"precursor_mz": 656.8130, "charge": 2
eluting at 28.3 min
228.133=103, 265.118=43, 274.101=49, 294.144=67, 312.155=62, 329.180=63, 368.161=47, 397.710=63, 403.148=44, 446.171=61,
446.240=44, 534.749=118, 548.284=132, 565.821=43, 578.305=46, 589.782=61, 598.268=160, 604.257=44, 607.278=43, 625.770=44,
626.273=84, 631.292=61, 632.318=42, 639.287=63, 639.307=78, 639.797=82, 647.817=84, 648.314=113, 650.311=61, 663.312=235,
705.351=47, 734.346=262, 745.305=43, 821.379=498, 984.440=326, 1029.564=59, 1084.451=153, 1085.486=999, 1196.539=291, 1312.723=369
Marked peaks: 548.284 y4, 663.312 y5, 734.346 y6, 821.379 y7, 984.440 y8, 1085.486 y9, 607.278 y10++, 228.133 b2, 329.180 b3, 650.311 b6, 598.268 y10-H2O++, 312.155 b3-NH3, 265.118 internal TY, 274.101 internal SAD
Candidate peptides:
1. VQTYSADEMIR: 99%
Calculated mass: 1311.6129 Da | Cleavages seen: 7 of 10 | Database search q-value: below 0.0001 | Organism: Caulobacter vibrioides | Measured neutral mass: 1311.611 Da | Order not shown by the fragments: E8-R11

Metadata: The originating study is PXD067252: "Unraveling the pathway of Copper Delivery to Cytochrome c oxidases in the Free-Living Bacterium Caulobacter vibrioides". In terms of species, the sample is from Caulobacter vibrioides NA1000. The sample: strain: NA1000; material: whole cells. Proteins were subjected to digestion with trypsin. The measurements were made on timsTOF Pro.